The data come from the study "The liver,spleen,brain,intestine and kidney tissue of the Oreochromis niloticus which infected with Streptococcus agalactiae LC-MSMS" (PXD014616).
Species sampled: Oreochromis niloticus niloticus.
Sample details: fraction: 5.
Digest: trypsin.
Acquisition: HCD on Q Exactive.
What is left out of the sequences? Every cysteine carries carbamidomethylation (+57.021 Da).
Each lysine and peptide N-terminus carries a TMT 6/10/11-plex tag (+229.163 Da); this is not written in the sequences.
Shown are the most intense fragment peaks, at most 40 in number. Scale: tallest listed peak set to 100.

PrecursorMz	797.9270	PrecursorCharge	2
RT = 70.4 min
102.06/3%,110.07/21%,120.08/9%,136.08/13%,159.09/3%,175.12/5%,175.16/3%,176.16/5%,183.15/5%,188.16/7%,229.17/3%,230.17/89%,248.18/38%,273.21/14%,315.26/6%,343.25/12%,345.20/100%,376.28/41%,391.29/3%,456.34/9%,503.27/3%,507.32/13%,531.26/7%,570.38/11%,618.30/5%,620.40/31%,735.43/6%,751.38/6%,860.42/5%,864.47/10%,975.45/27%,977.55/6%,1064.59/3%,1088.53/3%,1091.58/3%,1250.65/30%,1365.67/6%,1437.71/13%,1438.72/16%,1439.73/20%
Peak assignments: y1 376.28; y2 507.32; y3 620.40; y4 735.43; y5 864.47; y6 977.55; y7 1064.59; y9 1250.65; b1 345.20; b3 531.26; b4 618.30; b6 860.42; b7 975.45; b8 1088.53; a3 503.27; immonium E 102.06; tag ion 230.17
Assignment: DGESLEDLMK
Assignment confidence: firm, 99%
Monoisotopic mass: 1593.8326 Da; Precursor mass error: +4.3 ppm; Matched intensity: 62%; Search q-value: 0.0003; Protein match: Lymphocyte cytosolic protein 1 (L-plastin) (LCP1, A0A669DPK6); Position in protein: 250-259; Protein's organism: Oreochromis niloticus; Precursor neutral mass: 1593.839 Da